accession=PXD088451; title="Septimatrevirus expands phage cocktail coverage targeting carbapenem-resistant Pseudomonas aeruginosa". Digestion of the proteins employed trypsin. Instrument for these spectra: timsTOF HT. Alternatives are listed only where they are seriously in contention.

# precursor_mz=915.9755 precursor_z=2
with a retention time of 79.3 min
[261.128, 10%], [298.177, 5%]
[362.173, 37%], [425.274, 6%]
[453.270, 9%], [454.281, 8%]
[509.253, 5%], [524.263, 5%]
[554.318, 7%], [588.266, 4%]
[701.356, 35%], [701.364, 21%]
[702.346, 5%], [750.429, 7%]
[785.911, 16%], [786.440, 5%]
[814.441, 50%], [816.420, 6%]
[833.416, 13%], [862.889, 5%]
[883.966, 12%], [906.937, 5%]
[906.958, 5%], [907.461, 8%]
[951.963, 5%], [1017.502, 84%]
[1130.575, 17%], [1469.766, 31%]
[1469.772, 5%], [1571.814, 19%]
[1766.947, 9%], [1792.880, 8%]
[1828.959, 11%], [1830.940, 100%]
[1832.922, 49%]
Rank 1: M[Oxidation]ITPELIPSPFAAQGDK
Confidence: strong
Close rivals: none found
Molecular formula: C82H131N19O26S | Precursor error: +7.2 ppm | Cleavages seen: 6 of 16 | Measured neutral mass: 1829.936 Da | Stretches of unproven order: M1-I2, P4-E5, P8-S9, P10-K17
Assignments: 261.13 = b(2), 298.18 = b(3)-64, 362.17 = b(3), 453.27 = internal-PELI, 509.25 = y(10)^2+, 588.27 = b(5), 701.36 = b(6), 785.91 = y(15)^2+, 786.44 = a(7), 814.44 = b(7), 833.42 = y(8), 883.97 = prec-64^2+, 906.96 = prec-18^2+, 907.46 = prec-17^2+, 1017.50 = y(10), 1130.58 = y(11), 1469.77 = y(14), 1830.94 = prec